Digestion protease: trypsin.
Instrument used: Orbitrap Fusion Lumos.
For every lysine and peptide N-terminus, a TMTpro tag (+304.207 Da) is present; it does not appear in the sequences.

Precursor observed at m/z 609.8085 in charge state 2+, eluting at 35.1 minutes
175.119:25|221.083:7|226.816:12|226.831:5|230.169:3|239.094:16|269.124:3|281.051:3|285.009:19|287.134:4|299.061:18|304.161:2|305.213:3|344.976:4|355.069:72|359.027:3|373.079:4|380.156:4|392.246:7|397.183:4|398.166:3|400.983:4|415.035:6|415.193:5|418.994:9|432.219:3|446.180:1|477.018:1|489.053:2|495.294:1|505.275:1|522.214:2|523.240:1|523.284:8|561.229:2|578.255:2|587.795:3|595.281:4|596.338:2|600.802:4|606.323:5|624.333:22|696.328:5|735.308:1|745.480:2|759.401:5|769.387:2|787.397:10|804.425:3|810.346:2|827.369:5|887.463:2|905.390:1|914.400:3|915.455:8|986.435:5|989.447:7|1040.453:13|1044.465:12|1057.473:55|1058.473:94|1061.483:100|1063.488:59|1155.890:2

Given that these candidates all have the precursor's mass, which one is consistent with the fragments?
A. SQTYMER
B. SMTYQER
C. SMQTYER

B, i.e. SMTYQER.

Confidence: 99%
Annotated peaks:
m/z 175.119: y_1
m/z 287.134: y_2-NH3
m/z 304.161: y_2
m/z 305.213: intact tag
m/z 392.246: b_1
m/z 415.193: y_3-NH3
m/z 432.219: y_3
m/z 495.294: a_2
m/z 505.275: b_2-H2O
m/z 523.284: b_2
m/z 578.255: y_4-NH3
m/z 595.281: y_4
m/z 596.338: a_3
m/z 600.802: prec-H2O++
m/z 606.323: b_3-H2O
m/z 624.333: b_3
m/z 696.328: y_5
m/z 759.401: a_4
m/z 769.387: b_4-H2O
m/z 787.397: b_4
m/z 810.346: y_6-NH3
m/z 827.369: y_6
m/z 887.463: a_5
m/z 915.455: b_5